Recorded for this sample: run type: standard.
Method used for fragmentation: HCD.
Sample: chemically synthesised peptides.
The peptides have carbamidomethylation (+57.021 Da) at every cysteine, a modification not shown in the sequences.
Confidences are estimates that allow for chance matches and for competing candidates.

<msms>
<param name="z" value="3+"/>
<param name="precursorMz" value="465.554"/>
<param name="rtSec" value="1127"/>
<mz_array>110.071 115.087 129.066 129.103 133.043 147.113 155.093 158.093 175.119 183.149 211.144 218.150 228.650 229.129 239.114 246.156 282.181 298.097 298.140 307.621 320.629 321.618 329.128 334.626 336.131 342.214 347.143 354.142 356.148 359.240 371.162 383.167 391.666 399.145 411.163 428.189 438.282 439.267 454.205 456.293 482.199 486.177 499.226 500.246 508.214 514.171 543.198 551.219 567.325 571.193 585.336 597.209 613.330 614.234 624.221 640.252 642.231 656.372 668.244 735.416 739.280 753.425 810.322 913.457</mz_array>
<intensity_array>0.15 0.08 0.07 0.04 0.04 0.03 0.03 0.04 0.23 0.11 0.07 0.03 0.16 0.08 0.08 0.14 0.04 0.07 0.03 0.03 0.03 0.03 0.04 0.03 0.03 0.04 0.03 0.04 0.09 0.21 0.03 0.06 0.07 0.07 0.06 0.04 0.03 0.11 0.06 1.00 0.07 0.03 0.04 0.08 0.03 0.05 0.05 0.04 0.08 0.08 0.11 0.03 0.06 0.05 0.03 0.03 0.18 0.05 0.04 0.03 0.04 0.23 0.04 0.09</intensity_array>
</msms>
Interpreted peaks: 175.12 is y1 +R, 246.16 is y2 +A, 359.24 is y3 +L, 456.29 is y4 +P, 228.65 is y4^2, 585.34 is y5 +E, 656.37 is y6 +A, 753.43 is y7 +P, 913.46 is y8 +C, 129.07 is b2 +AG, 482.20 is b5 +DTH, 642.23 is b6 +C, 321.62 is b6^2, 739.28 is b7 +P, 810.32 is b8 +A, 158.09 is y1-17, 229.13 is y2-17, 342.21 is y3-17, 438.28 is y4-18, 439.27 is y4-17, 567.33 is y5-18, 735.42 is y7-18, 624.22 is b6-18, 454.21 is a5, 614.23 is a6, 183.15 is PL-28 internal, 211.14 is PL internal, 239.11 is TH internal, 282.18 is PLA internal, 298.10 is HC internal, 298.14 is PAE internal, 329.13 is CPA internal, 336.13 is DTH-18 internal, 354.14 is DTH internal, 399.15 is THC internal, 411.16 is GDTH internal, 514.17 is DTHC internal, 110.07 is imm. H, 133.04 is imm. C(cam)
Interpretation: AGDTHCPAEPLAR
How sure: secure
Formula: C57H91N19O20S
Monoisotopic mass: 1393.6408 Da
Bonds covered: 9 of 12
Precursor neutral mass: 1393.640 Da
Residues whose order the peaks leave open: A1-G2, D3-H5